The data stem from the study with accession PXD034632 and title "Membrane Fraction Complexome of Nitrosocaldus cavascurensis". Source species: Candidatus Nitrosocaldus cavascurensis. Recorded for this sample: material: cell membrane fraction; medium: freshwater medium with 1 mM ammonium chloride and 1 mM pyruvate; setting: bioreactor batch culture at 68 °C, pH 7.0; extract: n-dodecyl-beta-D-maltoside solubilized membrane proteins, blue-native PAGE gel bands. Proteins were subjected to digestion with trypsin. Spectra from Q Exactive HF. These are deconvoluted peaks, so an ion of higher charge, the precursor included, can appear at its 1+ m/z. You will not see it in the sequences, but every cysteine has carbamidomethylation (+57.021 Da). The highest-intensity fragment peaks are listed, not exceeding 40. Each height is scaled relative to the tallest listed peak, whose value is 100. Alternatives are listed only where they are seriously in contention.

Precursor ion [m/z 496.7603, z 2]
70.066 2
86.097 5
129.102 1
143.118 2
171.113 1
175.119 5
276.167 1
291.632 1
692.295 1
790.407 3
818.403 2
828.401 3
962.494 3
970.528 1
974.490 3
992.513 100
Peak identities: none made
Sequence: none found
Precursor neutral mass: 991.506 Da